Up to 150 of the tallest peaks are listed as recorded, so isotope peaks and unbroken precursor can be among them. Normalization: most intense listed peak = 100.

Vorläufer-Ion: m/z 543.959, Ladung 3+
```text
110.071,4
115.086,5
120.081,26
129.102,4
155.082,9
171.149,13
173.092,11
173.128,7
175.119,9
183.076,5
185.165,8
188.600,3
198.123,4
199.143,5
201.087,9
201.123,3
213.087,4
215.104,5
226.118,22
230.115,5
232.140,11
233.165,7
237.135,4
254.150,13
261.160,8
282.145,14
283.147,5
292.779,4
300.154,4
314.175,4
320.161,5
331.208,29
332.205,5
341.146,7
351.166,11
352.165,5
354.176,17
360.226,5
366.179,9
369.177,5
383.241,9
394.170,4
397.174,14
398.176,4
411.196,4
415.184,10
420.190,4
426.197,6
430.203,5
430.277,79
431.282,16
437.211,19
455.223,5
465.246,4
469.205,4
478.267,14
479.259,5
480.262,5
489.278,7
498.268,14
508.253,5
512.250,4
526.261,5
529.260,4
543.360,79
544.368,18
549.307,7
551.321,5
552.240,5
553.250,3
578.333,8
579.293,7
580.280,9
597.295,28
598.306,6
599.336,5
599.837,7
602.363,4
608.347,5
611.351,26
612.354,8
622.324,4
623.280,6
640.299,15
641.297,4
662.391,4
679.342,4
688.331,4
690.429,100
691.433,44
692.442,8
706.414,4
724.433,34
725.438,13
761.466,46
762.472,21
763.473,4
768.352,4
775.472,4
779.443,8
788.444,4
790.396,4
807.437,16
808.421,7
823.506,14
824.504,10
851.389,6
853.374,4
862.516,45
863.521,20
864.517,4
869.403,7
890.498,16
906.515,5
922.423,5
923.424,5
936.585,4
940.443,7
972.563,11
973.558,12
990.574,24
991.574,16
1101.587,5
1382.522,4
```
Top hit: EAVDPQQTAFIVVGR
ID confidence: 99%
Chemical formula: C72H116N20O23
Calculated monoisotopic mass: 1628.8522 Da
Matched intensity: 57%
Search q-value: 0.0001
Source protein: Phosphoacetylglucosamine mutase (Pgm3, A6I1U8)
Precursor neutral mass: 1628.855 Da
Stretches of unproven order: E1-A2, P5-Q6, F10-I11
Labelled peaks: 120.081 -> Imm-F | 171.149 -> internal VV-CO | 173.092 -> a2 | 175.119 -> y1 | 183.076 -> b2-H2O | 198.123 -> internal PQ-CO | 199.143 -> internal VV | 201.087 -> b2 | 213.087 -> internal DP | 215.104 -> internal VD | 226.118 -> internal PQ | 230.115 -> internal QT | 232.140 -> y2 | 233.165 -> internal FI-CO | 261.160 -> internal FI | 282.145 -> b3-H2O | 283.147 -> b3-H2O isotope | 300.154 -> b3 | 320.161 -> internal TAF | 331.208 -> y3 | 341.146 -> internal DPQ | 354.176 -> internal PQQ | 360.226 -> internal FIV | 397.174 -> b4-H2O | 398.176 -> b4-H2O isotope | 415.184 -> b4 | 430.277 -> y4 | 431.282 -> y4 isotope | 455.223 -> internal PQQT | 469.205 -> internal DPQQ | 526.261 -> internal PQQTA | 599.336 -> y11-H2O++ | 599.837 -> y11-NH3++ | 608.347 -> y11++ | 640.299 -> b6 | 641.297 -> b6 isotope | 690.429 -> y6 | 691.433 -> y6 isotope | 692.442 -> y6 2nd isotope | 761.466 -> y7 | 762.472 -> y7 isotope | 763.473 -> y7 2nd isotope | 768.352 -> b7 | 851.389 -> b8-H2O | 862.516 -> y8 | 863.521 -> y8 isotope | 864.517 -> y8 2nd isotope | 869.403 -> b8 | 922.423 -> b9-H2O | 923.424 -> b9-H2O isotope | 940.443 -> b9 | 972.563 -> y9-H2O | 973.558 -> y9-H2O isotope | 990.574 -> y9 | 991.574 -> y9 isotope

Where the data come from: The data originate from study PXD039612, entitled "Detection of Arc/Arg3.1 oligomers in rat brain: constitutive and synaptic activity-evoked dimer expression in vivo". Sample organism: Rattus norvegicus. For digestion, trypsin was used. Mass spectrometer: Orbitrap Exploris 480. Fragmentation method: HCD.